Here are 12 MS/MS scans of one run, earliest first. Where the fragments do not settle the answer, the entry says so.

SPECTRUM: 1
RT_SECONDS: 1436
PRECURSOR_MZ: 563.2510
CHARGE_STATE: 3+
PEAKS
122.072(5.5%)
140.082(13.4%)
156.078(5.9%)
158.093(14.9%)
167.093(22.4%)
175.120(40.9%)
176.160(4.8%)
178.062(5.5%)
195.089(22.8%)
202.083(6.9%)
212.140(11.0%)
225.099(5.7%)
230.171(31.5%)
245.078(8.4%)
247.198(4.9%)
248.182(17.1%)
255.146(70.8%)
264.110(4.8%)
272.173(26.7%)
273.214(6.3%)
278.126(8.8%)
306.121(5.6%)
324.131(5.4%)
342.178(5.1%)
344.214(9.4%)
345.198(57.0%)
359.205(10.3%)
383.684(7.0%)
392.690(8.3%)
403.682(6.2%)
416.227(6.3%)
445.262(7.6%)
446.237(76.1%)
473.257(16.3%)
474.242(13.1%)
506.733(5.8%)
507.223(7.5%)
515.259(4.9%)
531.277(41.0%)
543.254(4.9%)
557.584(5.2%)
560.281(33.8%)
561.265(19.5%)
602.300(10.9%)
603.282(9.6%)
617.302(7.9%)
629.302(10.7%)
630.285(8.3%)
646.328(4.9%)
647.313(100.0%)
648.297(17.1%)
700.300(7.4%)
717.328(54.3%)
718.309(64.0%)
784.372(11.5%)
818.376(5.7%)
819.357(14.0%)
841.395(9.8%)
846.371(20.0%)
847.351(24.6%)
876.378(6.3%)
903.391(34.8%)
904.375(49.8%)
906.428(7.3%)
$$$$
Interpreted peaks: 175.120 y1 | 272.173 y2 | 359.205 y3 | 446.237 y4 | 560.281 y5 | 647.313 y6 | 784.372 y7 | 392.690 y7^2+ | 841.395 y8 | 345.198 b1 | 474.242 b2 | 603.282 b3 | 718.309 b4 | 847.351 b5 | 904.375 b6 | 158.093 y1-NH3 | 255.146 y2-NH3 | 342.178 y3-NH3 | 543.254 y5-NH3 | 629.302 y6-H2O | 630.285 y6-NH3 | 383.684 y7-H2O^2+ | 700.300 b4-H2O | 819.357 a5 | 876.378 a6 | 167.093 int GH-CO | 195.089 int GH | 202.083 int SN | 225.099 int HS | 245.078 int ED | 306.121 int EGH-H2O | 324.131 int EGH | 230.171 intact tag
Sequences that fit:
- (+229.16)-N(+0.98)EEDEGHSNSSPR | high
Precursor mass error: +1.6 ppm | Intensity explained: 68% | Taxon: Homo sapiens

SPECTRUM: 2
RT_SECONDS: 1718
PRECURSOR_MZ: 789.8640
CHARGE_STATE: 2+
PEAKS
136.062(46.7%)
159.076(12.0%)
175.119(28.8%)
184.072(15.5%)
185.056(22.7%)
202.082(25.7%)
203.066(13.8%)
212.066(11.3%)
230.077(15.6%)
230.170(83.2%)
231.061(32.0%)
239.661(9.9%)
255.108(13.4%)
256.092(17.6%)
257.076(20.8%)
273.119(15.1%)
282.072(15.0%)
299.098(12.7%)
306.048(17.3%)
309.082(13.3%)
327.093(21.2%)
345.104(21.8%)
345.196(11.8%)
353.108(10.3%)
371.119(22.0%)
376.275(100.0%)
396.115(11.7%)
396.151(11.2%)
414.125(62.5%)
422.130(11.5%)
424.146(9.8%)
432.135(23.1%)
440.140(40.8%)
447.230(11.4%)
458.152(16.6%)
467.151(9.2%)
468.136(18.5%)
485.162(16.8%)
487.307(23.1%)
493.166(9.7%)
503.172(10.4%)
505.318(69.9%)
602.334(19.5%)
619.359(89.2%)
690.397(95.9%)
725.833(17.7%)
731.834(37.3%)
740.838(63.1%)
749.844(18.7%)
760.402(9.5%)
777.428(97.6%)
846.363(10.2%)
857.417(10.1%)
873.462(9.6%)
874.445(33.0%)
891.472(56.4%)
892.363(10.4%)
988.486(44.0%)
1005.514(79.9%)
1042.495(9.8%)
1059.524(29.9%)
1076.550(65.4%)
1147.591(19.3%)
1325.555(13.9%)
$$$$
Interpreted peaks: 376.275 y1 | 505.318 y2 | 619.359 y3 | 690.397 y4 | 777.428 y5 | 891.472 y6 | 1005.514 y7 | 1076.550 y8 | 1147.591 y9 | 231.061 b2 | 345.104 b3 | 432.135 b4 | 503.172 b5 | 487.307 y2-H2O | 602.334 y3-NH3 | 760.402 y5-NH3 | 873.462 y6-H2O | 874.445 y6-NH3 | 988.486 y7-NH3 | 1059.524 y8-NH3 | 327.093 b3-H2O | 414.125 b4-H2O | 485.162 b5-H2O | 203.066 a2 | 159.076 int SA | 184.072 int NS-H2O | 202.082 int NS | 230.077 int DN | 255.108 int NSA-H2O | 273.119 int NSA | 230.170 intact tag
Sequences that fit:
- DDNSAANNSANEK(+229.16) | very high
Precursor mass error: +0.9 ppm | Intensity explained: 67% | Taxon: Homo sapiens

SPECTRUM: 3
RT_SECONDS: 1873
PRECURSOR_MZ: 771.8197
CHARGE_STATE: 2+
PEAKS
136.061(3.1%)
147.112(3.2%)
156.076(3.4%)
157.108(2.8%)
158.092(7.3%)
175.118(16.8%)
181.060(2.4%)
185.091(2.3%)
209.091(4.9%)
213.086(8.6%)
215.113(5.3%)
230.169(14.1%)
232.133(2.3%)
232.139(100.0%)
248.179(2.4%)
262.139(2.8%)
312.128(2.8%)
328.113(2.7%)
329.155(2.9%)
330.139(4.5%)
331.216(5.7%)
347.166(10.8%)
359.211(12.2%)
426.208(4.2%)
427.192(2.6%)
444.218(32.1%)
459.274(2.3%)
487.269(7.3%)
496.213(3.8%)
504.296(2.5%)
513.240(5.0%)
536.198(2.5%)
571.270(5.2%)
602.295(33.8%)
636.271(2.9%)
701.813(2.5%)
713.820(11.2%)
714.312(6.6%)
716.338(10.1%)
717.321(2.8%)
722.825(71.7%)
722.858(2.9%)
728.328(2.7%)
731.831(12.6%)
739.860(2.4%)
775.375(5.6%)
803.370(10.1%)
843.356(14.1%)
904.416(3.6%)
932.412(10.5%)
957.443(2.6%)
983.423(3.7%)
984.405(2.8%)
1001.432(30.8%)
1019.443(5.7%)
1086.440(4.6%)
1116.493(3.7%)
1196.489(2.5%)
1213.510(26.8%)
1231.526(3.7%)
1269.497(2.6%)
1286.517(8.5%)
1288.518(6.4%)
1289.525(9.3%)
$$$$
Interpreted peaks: 175.118 y1 | 232.139 y2 | 347.166 y3 | 444.218 y4 | 359.211 b1 | 487.269 b2 | 602.295 b3 | 716.338 b4 | 803.370 b5 | 932.412 b6 | 157.108 y1-H2O | 158.092 y1-NH3 | 215.113 y2-NH3 | 329.155 y3-H2O | 330.139 y3-NH3 | 426.208 y4-H2O | 427.192 y4-NH3 | 513.240 y5-H3PO4 | 843.356 y8-H3PO4 | 1086.440 y10-H3PO4 | 1001.432 b7-H3PO4 | 1213.510 b9-H3PO4 | 331.216 a1 | 459.274 a2 | 775.375 a5 | 904.416 a6 | 722.825 prec-H3PO4^2+ | 185.091 int PN(+0.98)-CO | 213.086 int PN(+0.98) | 230.169 intact tag
Sequences that fit:
- (+229.16)-EQDNSES(+79.97)PN(+0.98)GR | high
Precursor mass error: +3.3 ppm | Intensity explained: 77% | Taxon: Homo sapiens

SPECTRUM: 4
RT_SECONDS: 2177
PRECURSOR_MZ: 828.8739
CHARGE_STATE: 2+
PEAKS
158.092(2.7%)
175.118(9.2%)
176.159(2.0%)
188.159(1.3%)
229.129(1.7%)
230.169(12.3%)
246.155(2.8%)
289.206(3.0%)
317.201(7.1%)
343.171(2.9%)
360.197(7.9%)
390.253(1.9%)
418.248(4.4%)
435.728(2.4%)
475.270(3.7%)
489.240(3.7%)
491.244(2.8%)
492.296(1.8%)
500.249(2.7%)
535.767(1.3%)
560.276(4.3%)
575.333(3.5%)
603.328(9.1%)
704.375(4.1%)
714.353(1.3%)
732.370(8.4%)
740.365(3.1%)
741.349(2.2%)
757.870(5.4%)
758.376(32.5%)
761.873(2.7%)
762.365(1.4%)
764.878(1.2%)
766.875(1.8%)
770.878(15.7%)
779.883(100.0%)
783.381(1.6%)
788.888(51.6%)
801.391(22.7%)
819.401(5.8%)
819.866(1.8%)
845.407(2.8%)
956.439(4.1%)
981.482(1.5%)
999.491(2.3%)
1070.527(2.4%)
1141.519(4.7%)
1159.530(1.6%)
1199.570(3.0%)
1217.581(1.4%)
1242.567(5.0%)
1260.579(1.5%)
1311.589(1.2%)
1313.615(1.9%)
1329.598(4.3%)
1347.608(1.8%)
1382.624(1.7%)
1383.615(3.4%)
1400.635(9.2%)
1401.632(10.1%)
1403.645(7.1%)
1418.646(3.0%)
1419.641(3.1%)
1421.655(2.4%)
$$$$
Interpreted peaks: 175.118 y1 | 246.155 y2 | 360.197 y3 | 489.240 y4 | 560.276 y5 | 758.376 y7 | 317.201 b1 | 418.248 b2 | 475.270 b3 | 603.328 b4 | 732.370 b5 | 158.092 y1-NH3 | 229.129 y2-NH3 | 343.171 y3-NH3 | 740.365 y7-H2O | 741.349 y7-NH3 | 956.439 y9-H3PO4 | 1141.519 y11-H3PO4 | 1242.567 y12-H3PO4 | 714.353 b5-H2O | 801.391 b6-H3PO4 | 999.491 b8-H3PO4 | 1070.527 b9-H3PO4 | 1199.570 b10-H3PO4 | 1313.615 b11-H3PO4 | 289.206 a1 | 390.253 a2 | 575.333 a4 | 704.375 a5 | 779.883 prec-H3PO4^2+ | 819.866 prec-H2O^2+ | 230.169 intact tag
Sequences that fit:
- (+229.16)-STGQES(+79.97)PTAENAR | very high
Precursor mass error: -1.4 ppm | Intensity explained: 64% | Taxon: Homo sapiens

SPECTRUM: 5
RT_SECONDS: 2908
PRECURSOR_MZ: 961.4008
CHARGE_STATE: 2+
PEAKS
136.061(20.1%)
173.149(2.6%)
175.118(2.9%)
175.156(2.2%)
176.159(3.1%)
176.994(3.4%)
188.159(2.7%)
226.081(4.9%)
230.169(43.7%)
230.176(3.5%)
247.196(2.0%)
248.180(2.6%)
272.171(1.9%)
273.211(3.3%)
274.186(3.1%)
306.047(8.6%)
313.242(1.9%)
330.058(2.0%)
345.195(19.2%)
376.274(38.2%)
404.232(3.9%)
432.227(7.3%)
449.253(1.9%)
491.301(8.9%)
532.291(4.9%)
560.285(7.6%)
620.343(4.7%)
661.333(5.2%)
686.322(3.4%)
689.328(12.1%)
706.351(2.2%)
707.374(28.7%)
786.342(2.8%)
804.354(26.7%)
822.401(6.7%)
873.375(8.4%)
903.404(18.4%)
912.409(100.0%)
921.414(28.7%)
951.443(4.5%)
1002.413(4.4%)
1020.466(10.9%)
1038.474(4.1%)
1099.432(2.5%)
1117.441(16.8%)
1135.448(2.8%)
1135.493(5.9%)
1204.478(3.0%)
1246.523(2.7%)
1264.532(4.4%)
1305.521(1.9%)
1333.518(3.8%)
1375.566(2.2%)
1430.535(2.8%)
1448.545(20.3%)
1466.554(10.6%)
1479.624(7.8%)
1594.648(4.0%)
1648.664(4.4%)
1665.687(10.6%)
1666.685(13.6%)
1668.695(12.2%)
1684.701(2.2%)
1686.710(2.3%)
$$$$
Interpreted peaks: 376.274 y1 | 491.301 y2 | 620.343 y3 | 707.374 y4 | 822.401 y5 | 951.443 y6 | 1038.474 y7 | 345.195 b1 | 1020.466 y7-H2O | 1135.493 y8-H2O | 1264.532 y9-H2O | 1479.624 y11-H3PO4 | 786.342 b5-H3PO4 | 873.375 b6-H3PO4 | 1002.413 b7-H3PO4 | 1117.441 b8-H3PO4 | 1204.478 b9-H3PO4 | 1333.518 b10-H3PO4 | 1448.545 b11-H3PO4 | 912.409 prec-H3PO4^2+ | 230.169 intact tag
Sequences that fit:
- (+229.16)-N(+0.98)S(+79.97)QEDSEDSEDK(+229.16) | high
Precursor mass error: -0.5 ppm | Intensity explained: 56% | Taxon: Homo sapiens

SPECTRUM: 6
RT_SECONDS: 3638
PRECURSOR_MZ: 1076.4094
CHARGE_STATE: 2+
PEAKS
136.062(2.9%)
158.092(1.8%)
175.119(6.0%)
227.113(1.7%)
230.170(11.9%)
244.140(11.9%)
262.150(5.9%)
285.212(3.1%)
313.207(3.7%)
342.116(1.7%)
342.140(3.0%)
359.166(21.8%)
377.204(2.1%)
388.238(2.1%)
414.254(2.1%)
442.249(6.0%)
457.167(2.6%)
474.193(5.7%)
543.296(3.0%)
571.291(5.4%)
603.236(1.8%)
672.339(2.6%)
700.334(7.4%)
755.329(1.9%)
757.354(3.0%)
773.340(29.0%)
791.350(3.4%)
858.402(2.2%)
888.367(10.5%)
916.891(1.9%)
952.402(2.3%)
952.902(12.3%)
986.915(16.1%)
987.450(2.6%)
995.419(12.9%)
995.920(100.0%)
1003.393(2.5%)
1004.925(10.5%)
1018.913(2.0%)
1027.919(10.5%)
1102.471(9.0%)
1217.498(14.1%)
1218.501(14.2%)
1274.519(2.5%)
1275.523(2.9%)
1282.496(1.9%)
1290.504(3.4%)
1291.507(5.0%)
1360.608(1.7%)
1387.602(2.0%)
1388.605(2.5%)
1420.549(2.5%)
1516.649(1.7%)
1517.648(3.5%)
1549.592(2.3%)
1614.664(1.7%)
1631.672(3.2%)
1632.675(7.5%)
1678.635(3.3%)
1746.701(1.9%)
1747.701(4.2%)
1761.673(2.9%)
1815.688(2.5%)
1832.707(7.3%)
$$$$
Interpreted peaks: 175.119 y1 | 262.150 y2 | 791.350 y7 | 377.204 b1 | 158.092 y1-NH3 | 244.140 y2-H2O | 359.166 y3-H2O | 474.193 y4-H2O | 603.236 y5-H2O | 773.340 y7-H2O | 888.367 y8-H2O | 1003.393 y9-H2O | 1290.504 y12-H3PO4 | 442.249 b2-CH4SO | 571.291 b3-CH4SO | 700.334 b4-CH4SO | 757.354 b5-CH4SO | 230.170 intact tag | 1291.507 y12-H3PO4 13C
Sequences that fit:
- (+229.16)-M(+15.99)EEEGT(+79.97)EDN(+0.98)GLEDDSR | low

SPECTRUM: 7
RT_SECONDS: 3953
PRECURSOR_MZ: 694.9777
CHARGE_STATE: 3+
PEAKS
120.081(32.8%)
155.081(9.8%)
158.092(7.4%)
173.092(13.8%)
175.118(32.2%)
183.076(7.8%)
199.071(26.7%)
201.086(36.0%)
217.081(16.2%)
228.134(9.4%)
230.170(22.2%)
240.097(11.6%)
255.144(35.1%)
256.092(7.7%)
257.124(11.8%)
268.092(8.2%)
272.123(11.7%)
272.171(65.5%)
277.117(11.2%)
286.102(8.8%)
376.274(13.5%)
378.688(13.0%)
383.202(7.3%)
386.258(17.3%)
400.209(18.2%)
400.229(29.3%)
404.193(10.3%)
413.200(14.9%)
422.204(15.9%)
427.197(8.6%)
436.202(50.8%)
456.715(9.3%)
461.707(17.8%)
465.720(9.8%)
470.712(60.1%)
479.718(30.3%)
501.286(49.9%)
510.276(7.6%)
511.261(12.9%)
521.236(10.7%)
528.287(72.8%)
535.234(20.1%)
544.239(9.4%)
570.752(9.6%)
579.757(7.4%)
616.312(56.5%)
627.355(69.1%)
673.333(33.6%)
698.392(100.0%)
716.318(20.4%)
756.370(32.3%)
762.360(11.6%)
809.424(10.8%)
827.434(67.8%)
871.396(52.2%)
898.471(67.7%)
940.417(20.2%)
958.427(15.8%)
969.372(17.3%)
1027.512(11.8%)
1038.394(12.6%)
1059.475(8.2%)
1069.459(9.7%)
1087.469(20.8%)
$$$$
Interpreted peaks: 175.118 y1 | 272.171 y2 | 400.229 y3 | 528.287 y4 | 627.355 y5 | 698.392 y6 | 827.434 y7 | 898.471 y8 | 1027.512 y9 | 386.258 b2 | 501.286 b3 | 616.312 b4 | 673.333 b5 | 969.372 b7 | 158.092 y1-NH3 | 255.144 y2-NH3 | 383.202 y3-NH3 | 510.276 y4-H2O | 511.261 y4-NH3 | 809.424 y7-H2O | 756.370 b6-H3PO4 | 871.396 b7-H3PO4 | 958.427 b8-H3PO4 | 1038.394 b8-H2O | 1087.469 b9-H3PO4 | 173.092 int EA-CO | 183.076 int EA-H2O | 199.071 int SE-H2O | 201.086 int EA | 217.081 int SE | 228.134 int VQ | 257.124 int QQ | 272.123 int AEA | 230.170 intact tag
Sequences that fit:
- (+229.16)-GVDDGT(+79.97)DSEAEAVQQPR | very high
Precursor mass error: +0.3 ppm | Intensity explained: 68% | Taxon: Homo sapiens

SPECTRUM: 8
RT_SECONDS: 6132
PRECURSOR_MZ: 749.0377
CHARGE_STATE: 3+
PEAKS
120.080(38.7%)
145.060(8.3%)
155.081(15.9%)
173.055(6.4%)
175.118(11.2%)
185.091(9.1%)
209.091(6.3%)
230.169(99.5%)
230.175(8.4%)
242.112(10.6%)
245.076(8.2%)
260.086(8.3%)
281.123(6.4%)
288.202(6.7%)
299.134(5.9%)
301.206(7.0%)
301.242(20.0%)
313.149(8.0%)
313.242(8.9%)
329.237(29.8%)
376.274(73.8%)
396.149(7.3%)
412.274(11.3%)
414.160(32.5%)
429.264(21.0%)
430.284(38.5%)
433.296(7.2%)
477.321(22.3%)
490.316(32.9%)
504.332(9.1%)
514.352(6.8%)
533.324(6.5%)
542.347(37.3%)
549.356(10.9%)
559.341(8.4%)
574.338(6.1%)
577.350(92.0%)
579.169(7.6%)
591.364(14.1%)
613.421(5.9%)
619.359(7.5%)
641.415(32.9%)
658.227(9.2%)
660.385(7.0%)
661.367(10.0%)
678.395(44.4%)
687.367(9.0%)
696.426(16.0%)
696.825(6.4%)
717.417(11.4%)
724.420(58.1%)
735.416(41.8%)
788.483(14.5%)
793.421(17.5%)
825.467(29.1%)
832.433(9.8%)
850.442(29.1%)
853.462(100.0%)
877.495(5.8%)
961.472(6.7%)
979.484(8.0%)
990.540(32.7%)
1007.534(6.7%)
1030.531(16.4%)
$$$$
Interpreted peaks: 376.274 y1 | 490.316 y2 | 678.395 y4 | 735.416 y5 | 850.442 y6 | 979.484 y7 | 696.825 y12^2+ | 329.237 b1 | 430.284 b2 | 577.350 b3 | 724.420 b4 | 853.462 b5 | 1007.534 b7 | 660.385 y4-H2O | 661.367 y4-NH3 | 832.433 y6-H2O | 961.472 y7-H2O | 412.274 b2-H2O | 559.341 b3-H2O | 301.242 a1 | 549.356 a3 | 696.426 a4 | 825.467 a5 | 145.060 int GS | 155.081 int PG | 173.055 int GD | 242.112 int PGS | 245.076 int DE | 260.086 int SGD | 299.134 int PGSG | 414.160 int PGSGD | 120.080 Imm-F | 230.169 intact tag
Sequences that fit:
- (+229.16)-VTFFEPGSGDEN(+0.98)GTSNK(+229.16) | moderate
- (+229.16)-VTFFEPGSGDEN(+0.98)GSTNK(+229.16) | very low
These differ by one swap of neighbours.

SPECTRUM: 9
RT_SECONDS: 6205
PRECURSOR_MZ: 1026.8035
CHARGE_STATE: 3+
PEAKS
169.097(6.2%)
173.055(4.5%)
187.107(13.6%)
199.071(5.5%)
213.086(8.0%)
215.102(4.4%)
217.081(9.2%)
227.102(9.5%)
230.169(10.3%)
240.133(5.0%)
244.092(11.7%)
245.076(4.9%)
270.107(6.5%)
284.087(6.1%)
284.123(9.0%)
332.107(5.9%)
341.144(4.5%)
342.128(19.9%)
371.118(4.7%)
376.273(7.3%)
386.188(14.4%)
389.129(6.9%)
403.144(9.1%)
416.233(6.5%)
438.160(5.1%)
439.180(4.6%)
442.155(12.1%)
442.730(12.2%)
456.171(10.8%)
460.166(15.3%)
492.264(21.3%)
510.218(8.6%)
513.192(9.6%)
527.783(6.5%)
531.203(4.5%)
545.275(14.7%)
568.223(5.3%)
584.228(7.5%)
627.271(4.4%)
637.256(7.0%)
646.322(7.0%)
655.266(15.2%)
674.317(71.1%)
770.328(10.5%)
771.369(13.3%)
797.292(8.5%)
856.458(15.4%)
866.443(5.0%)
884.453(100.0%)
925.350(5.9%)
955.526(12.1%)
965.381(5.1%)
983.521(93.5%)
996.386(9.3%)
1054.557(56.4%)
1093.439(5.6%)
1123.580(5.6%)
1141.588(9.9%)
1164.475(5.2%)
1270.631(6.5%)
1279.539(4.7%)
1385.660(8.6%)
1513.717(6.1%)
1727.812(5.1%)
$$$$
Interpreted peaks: 187.107 y2 | 770.328 y9 | 1279.539 y14 | 416.233 b2 | 545.275 b3 | 674.317 b4 | 771.369 b5 | 884.453 b6 | 983.521 b7 | 1054.557 b8 | 1141.588 b9 | 1270.631 b10 | 1385.660 b11 | 1513.717 b13 | 1727.812 b15 | 169.097 y2-H2O | 240.133 y3-H2O | 655.266 y8-H2O | 996.386 y11-H2O | 1093.439 y12-H2O | 1164.475 y13-H2O | 866.443 b6-H2O | 1123.580 b9-H2O | 646.322 a4 | 856.458 a6 | 955.526 a7 | 173.055 int DG | 199.071 int SE-H2O | 213.086 int PD | 215.102 int VD | 217.081 int SE | 227.102 int EP | 244.092 int DGA | 245.076 int ED | 284.123 int DAP | 332.107 int SED | 341.144 int PEGG | 342.128 int PDE | 389.129 int SEDG | 403.144 int ASED | 439.180 int PDEP | 456.171 int PEGGD | 510.218 int PAPDE | 513.192 int PEGGDG | 568.223 int PDEPE | 230.169 intact tag
Sequences that fit:
- (+229.16)-GEEEPLVASEDGAVDAPAPDEPEGGDGAAP with an M+1 precursor | very high
Intensity explained: 81% | Taxon: Homo sapiens

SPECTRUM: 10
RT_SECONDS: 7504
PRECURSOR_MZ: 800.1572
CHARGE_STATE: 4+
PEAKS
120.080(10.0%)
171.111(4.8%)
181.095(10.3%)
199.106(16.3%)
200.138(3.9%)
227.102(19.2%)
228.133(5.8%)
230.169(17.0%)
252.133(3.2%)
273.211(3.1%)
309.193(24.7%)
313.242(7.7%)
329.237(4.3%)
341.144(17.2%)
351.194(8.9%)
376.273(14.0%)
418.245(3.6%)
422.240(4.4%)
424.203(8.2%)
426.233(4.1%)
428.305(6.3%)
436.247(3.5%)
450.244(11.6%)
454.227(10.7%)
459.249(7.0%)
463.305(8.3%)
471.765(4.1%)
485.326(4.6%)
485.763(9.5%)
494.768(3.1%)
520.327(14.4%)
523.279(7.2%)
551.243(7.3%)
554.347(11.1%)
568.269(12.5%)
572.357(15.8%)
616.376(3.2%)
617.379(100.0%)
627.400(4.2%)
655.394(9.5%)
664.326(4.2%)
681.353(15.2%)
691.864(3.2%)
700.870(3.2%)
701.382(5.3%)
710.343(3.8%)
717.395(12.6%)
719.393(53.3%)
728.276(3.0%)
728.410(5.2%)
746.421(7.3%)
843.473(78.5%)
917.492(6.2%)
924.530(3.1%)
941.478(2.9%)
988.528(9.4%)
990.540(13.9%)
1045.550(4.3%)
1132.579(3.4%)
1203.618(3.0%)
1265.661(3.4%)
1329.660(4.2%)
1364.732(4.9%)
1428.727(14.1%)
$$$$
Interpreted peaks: 376.273 y1 | 463.305 y2 | 520.327 y3 | 617.379 y4 | 309.193 y4^2+ | 746.421 y5 | 843.473 y6 | 422.240 y6^2+ | 990.540 y7 | 329.237 b1 | 428.305 b2 | 485.326 b3 | 572.357 b4 | 719.393 b5 | 917.492 b7 | 988.528 b8 | 1045.550 b9 | 1132.579 b10 | 1203.618 b11 | 728.410 y5-H2O | 554.347 b4-H2O | 655.394 b5-CH4SO | 701.382 b5-H2O | 924.530 b8-CH4SO | 1329.660 b13-H3PO4 | 1428.727 b14-H3PO4 | 171.111 int PT-CO | 181.095 int PT-H2O | 199.106 int PT | 200.138 int NL-CO | 227.102 int PE | 228.133 int NL | 341.144 int PEN | 454.227 int PENL | 568.269 int PENLN | 681.353 int PENLNL | 120.080 Imm-F | 230.169 intact tag
Sequences that fit:
- (+229.16)-VVGSM(+15.99)PTAGSAGS(+79.97)VPENLNLFPEPGSK(+229.16) with an M+1 precursor | very high
Intensity explained: 80% | Taxon: Homo sapiens

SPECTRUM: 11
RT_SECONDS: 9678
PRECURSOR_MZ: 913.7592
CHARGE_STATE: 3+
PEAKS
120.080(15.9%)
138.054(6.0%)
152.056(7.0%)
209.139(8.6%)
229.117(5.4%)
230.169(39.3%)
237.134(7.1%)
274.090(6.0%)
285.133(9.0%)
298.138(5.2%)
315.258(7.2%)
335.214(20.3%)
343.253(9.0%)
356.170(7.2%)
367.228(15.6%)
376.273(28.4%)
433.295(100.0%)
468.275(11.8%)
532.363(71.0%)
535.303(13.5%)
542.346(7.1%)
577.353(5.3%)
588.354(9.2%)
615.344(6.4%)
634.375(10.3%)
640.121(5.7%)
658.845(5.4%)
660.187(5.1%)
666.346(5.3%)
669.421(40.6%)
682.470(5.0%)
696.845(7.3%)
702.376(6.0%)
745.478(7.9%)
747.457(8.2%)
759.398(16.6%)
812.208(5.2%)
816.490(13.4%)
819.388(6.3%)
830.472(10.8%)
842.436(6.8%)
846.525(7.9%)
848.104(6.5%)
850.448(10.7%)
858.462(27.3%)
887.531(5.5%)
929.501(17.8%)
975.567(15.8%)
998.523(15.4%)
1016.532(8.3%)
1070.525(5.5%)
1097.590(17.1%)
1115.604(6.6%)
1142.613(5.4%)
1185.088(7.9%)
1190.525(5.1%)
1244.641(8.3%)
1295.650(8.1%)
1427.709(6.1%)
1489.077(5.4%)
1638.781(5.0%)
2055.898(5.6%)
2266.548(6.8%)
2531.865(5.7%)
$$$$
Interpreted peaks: 376.273 y1 | 433.295 y2 | 532.363 y3 | 669.421 y4 | 335.214 y4^2+ | 816.490 y5 | 887.531 y6 | 367.228 b1 | 468.275 b2 | 615.344 b3 | 702.376 b4 | 759.398 b5 | 858.462 b6 | 929.501 b7 | 1016.532 b8 | 1115.604 b9 | 1244.641 b10 | 666.346 b11^2+ | 1142.613 y9-H3PO4 | 998.523 b8-H2O | 1097.590 b9-H2O | 830.472 a6 | 209.139 int HV-CO | 229.117 int VE | 237.134 int HV | 285.133 int FH | 356.170 int AFH | 120.080 Imm-F | 230.169 intact tag
Sequences that fit:
- (+229.16)-HTFSGVASVESS(+79.97)S(+79.97)GEAFHVGK(+229.16) with an M+1 precursor | moderate
- (+229.16)-HTFSGVASVES(+79.97)SS(+79.97)GEAFHVGK(+229.16) with an M+1 precursor | very low
- (+229.16)-HTFSGVASVES(+79.97)S(+79.97)SGEAFHVGK(+229.16) with an M+1 precursor | very low
The site of the modification is ambiguous.
Taxon: Bos taurus

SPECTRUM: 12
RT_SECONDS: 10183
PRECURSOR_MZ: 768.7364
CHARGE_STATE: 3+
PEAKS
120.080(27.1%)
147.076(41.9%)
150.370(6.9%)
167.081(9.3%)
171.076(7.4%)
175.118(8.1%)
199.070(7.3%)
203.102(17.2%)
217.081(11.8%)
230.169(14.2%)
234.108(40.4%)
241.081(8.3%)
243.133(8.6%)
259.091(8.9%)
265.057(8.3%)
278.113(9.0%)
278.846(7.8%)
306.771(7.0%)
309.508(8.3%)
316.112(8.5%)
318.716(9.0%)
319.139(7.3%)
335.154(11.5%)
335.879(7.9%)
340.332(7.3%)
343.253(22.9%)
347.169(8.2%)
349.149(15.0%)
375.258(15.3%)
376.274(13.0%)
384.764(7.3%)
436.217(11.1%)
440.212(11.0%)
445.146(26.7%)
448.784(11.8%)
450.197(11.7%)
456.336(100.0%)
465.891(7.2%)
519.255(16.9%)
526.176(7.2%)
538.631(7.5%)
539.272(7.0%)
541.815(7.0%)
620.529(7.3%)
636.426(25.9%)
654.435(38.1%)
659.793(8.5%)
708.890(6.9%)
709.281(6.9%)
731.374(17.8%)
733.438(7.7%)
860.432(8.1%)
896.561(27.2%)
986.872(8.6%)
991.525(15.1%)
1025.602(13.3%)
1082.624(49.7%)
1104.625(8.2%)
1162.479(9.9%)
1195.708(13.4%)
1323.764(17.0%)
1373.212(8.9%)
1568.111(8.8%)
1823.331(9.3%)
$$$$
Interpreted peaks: 147.076 y1 | 234.108 y2 | 335.154 y3 | 343.253 b1 | 456.336 b2 | 654.435 b4 | 896.561 b6 | 1025.602 b7 | 1082.624 b8 | 1195.708 b9 | 1323.764 b10 | 217.081 y2-NH3 | 636.426 b4-H2O | 241.081 int EE-H2O | 243.133 int LE | 259.091 int EE | 265.057 int PS(+79.97) | 316.112 int EEG | 230.169 intact tag
Sequences that fit:
- (+229.16)-IIPTLEEGLQLPS(+79.97)PTATSQ | high
Precursor mass error: +0.4 ppm | Intensity explained: 50% | Taxon: Homo sapiens

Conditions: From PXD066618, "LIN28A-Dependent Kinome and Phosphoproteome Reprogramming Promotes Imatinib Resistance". Sample: Homo sapiens. The study compares the proteome and phosphoproteome of the K562 chronic myeloid leukemia cell line with an imatinib-resistant derivative (ImR), cultured with or without imatinib, to find mediators of tyrosine kinase inhibitor resistance. Further TMT plexes compare ImR cells with LIN28A shRNA knockdown against scrambled control, and K562 cells overexpressing LIN28A against empty vector. Each run is a high-pH fraction of one multiplexed TMT-11plex pool, so conditions are mixed within each run. SP3 cleanup, LysC/trypsin digestion, TMT-11plex labelling with pervanadate-treated pTyr booster channel; SH2-superbinder pTyr enrichment then Ti4+-IMAC pSer/pThr enrichment; high-pH reversed-phase fractionation; nanoLC C18 on a Q Exactive Plus in DDA mode. Conditions of this sample: material: cells; medium: IMDM with GlutaMAX and 10% fetal bovine serum; extract: pSer/pThr phosphopeptides (Ti4+-IMAC). The peptides result from digestion with trypsin. MS2 spectra: HCD, acquired on Q Exactive Plus.